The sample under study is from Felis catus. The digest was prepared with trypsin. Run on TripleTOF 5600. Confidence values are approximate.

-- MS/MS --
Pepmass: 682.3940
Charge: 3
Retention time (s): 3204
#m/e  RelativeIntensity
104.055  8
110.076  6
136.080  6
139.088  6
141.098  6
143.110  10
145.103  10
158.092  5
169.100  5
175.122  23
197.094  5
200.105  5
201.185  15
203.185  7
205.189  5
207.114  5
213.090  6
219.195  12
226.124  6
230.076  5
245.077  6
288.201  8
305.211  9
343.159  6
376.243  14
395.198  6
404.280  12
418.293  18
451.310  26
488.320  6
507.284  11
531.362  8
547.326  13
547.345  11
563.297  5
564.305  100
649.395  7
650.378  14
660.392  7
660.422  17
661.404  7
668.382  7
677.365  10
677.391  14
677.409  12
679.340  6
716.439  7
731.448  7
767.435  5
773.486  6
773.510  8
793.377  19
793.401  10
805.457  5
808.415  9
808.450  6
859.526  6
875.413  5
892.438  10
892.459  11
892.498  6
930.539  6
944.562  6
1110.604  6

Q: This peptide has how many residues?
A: 17 residues.

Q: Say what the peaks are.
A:
y1 +R: 175.12
y4 +LLS: 488.32
y6 +ID: 716.44
b1 +(itraq8)-L: 418.29
b3 +LE: 660.42
b4 +A: 731.45
b5 +Q: 859.53
b6 +A: 930.54
y1-NH3: 158.09
y16-H2O 2+: 805.46
intact tag: 305.21

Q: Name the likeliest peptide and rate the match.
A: (itraq8)-LLEAQAATGGIIDLLSR
Confidence in the match: confident

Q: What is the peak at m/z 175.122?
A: The ion observed at m/z 175.122 is y1. It represents the last residue (R), charge 1+.

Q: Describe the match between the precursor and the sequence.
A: With a calculated m/z of 682.4018, the error comes to -11.4 ppm.